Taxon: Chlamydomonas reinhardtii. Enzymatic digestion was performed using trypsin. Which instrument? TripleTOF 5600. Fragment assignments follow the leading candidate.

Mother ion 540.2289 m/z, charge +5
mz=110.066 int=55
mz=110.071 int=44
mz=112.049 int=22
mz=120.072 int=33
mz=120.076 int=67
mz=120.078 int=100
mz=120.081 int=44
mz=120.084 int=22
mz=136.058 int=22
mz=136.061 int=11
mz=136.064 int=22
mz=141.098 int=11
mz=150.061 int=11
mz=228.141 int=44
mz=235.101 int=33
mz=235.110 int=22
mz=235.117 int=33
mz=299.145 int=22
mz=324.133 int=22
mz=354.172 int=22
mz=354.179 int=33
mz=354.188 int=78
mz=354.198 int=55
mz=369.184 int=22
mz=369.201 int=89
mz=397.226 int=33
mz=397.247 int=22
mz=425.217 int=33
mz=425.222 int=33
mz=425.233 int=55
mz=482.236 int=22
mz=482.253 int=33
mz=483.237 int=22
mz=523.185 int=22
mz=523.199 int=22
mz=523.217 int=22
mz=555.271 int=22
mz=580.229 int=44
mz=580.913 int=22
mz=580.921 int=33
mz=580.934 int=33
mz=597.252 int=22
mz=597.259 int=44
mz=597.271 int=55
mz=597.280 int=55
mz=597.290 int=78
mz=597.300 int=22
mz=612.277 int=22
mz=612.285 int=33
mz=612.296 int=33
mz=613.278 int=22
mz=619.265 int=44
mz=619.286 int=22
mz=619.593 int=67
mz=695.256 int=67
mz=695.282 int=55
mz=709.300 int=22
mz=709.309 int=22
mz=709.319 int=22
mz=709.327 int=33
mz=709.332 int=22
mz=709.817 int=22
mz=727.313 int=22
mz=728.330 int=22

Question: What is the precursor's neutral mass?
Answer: Applying (m/z − 1.00728) × 5 yields 2696.108 Da.

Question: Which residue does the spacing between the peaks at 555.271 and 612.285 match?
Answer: The match is glycine (G): gap 57.014, residue mass 57.021.

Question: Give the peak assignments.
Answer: 369.201 -> y(3) +HGR, 555.271 -> y(5) +AD, 612.285 -> y(6) +G, 727.313 -> y(7) +D, 709.319 -> y(15) 2+, 580.921 -> y(18) 3+ +GEH, 619.265 -> y(19) 3+ +D, 228.141 -> b(2) +RA, 523.199 -> b(5) +S(+79.97)GA, 580.229 -> b(6) +G, 695.256 -> b(7) +D, 709.300 -> y(7)-H2O, 354.188 -> b(4)-H3PO4, 425.222 -> b(5)-H3PO4, 482.253 -> b(6)-H3PO4, 597.271 -> b(7)-H3PO4, 299.145 -> b(7)-H3PO4 2+, 523.217 -> b(11)-H3PO4 2+, 324.133 -> GEH internal, 110.071 -> immonium H, 120.081 -> immonium F, 709.817 -> y(15) 2+ 13C

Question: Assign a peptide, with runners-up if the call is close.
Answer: RAS(+79.97)GAGDFDGEHPAEAAGGHDGADHGR (99%)